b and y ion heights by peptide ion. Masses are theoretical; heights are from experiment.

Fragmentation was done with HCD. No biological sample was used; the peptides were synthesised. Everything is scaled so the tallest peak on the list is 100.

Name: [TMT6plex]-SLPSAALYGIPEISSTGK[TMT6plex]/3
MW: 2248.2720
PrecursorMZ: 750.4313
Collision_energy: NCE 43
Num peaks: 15
317.202 22 b1
376.276 44 y1
430.286 54 b2
433.297 52 y2
534.345 19 y3
614.371 17 b4
621.377 23 y4
685.408 59 b5
708.409 47 y5
756.445 100 b6
821.493 18 y6
869.529 59 b7
1032.593 11 b8
1047.588 48 y8
1089.614 23 b9

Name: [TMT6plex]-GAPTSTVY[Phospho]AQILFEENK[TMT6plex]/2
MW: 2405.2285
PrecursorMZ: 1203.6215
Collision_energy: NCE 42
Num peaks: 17
287.192 84 b1
358.229 100 b2
376.276 52 y1
455.282 8 b3
490.319 39 y2
556.329 25 b4
619.361 28 y3
625.353 8 y8++
643.361 19 b5
744.409 36 b6
748.404 17 y4
843.477 22 b7
895.472 26 y5
1008.556 17 y6
1086.507 10 b8
1157.544 8 b9
1285.603 11 b10

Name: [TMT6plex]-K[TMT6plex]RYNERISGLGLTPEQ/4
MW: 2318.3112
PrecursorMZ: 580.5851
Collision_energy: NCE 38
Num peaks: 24
147.076 100 y1
276.119 5 y2
294.218 2 b1++
372.268 4 b2++
373.172 37 y3
435.931 4 b6+++
474.219 1 y4
502.637 1 b8+++
510.821 2 b4++
521.644 5 b9+++
559.338 7 b10+++
575.343 6 b5++
578.346 93 b11+++
587.428 1 b1
616.040 67 b12+++
649.723 63 b13+++
653.393 4 b6++
682.074 8 b14+++
725.088 19 b15+++
781.962 2 b9++
838.504 2 b10++
867.015 22 b11++
923.557 7 b12++
974.081 5 b13++

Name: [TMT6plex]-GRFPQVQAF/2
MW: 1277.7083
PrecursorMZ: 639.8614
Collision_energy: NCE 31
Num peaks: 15
166.086 18 y1
237.123 8 y2
287.192 3 b1
344.211 9 b4++
365.182 3 y3
408.240 18 b5++
443.293 7 b2
457.774 18 b6++
521.803 100 b7++
557.322 44 b8++
590.361 6 b3
689.362 5 y6
815.473 10 b5
914.541 16 b6
1042.599 11 b7

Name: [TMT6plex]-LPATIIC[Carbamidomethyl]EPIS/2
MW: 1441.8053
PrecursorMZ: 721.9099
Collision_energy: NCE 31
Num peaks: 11
219.134 10 y2
316.187 100 y3
343.254 23 b1
445.229 5 y4
511.344 6 b3
605.260 3 y5
612.392 29 b4
725.476 74 b5
838.560 56 b6
998.591 22 b7
1127.633 78 b8